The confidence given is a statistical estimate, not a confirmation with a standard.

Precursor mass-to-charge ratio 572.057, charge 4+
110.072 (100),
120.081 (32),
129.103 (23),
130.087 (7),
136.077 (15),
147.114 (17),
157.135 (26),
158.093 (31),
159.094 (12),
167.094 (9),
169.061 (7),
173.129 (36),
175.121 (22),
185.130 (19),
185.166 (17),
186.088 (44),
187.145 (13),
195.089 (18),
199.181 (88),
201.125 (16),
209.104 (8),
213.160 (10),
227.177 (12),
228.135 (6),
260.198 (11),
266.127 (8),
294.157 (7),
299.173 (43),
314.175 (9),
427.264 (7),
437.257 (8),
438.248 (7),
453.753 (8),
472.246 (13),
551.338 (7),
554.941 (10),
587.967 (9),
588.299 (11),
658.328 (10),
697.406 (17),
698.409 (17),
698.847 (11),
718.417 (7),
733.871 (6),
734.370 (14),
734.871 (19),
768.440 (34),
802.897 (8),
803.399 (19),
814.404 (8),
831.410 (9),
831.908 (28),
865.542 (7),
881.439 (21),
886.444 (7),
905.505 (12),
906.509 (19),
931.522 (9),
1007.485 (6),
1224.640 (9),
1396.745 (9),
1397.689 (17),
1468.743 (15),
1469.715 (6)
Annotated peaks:
- 175.121: y1 +R
- 437.257: y3 +VY
- 697.406: y5 +FI
- 768.440: y6 +A
- 905.505: y7 +H
- 1224.640: y10 +GN[Deamidated]F
- 698.847: y12++ +GD
- 734.370: y13++ +A
- 802.897: y14++ +H
- 831.410: y15++ +G
- 227.177: b2 +LI
- 158.093: y1-NH3
- 199.181: a2
- 266.127: int. GHA
- 294.157: int. VGH
- 299.173: int. INA
- 110.072: immonium H
- 120.081: immonium F
- 136.077: immonium Y
- 734.871: y13++ M+1
Peptide call: LINAIVGHAGDGN[Deamidated]FHAFIVYR (leaning, 70%)
Precursor neutral mass: 2284.199 Da

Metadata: This one is from Saccharomyces cerevisiae. The sample: material: mitochondria; genotype: wild type; method: Orbitrap Exploris 480, DDA positive mode. The enzyme used for digestion was trypsin. MS/MS fragmentation: HCD.